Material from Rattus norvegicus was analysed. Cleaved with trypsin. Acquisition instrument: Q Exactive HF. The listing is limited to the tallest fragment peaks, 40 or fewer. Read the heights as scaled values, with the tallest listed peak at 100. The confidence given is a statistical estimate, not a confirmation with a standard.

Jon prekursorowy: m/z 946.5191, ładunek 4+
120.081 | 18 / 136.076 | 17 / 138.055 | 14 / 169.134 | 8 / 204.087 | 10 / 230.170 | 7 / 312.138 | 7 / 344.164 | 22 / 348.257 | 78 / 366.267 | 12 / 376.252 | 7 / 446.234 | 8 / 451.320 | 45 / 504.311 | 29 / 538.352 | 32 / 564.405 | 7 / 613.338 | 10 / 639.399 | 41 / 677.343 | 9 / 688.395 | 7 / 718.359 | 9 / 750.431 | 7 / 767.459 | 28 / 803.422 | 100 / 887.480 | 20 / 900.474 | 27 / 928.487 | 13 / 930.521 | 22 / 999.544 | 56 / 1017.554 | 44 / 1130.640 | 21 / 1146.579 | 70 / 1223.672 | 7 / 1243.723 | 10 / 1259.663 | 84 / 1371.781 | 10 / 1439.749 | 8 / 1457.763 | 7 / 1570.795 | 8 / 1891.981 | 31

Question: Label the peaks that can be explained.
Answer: 451.320: y1 +K(+304.21) | 538.352: y2 +S | 639.399: y3 +T | 767.459: y4 +Q | 930.521: y5 +Y | 1017.554: y6 +S | 1130.640: y7 +L | 1243.723: y8 +L | 1371.781: y9 +Q | 376.252: b1 +(+304.21)-A | 504.311: b2 +Q | 688.395: b4 +PS | 803.422: b5 +D | 900.474: b6 +P | 999.544: b7 +V | 1146.579: b8 +M(+15.99) | 1259.663: b9 +L | 1457.763: b11 +PT | 750.431: y4-NH3 | 1439.749: b11-H2O | 1570.795: b12-H2O | 348.257: a1 | 344.164: PVM(+15.99) internal | 613.338: PTMIGL internal | 136.076: imm. Y

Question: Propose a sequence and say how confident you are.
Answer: (+304.21)-AQPSDPVM(+15.99)LPTMIGLLAEAGVQLLSYQTSK(+304.21)
Estimated confidence: 0.99

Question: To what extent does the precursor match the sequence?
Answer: Theoretical m/z = 946.5197, thus error = -0.6 ppm.

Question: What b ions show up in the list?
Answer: b1, b2, b4, b5, b6, b7, b8, b9 and b11.

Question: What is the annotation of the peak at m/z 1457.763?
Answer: m/z 1457.763, ion b11, the first 11 residues (AQPSDPVMLPT), charge 1+.

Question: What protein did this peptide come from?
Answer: D-3-phosphoglycerate dehydrogenase (Phgdh, O08651), residues 470 to 499.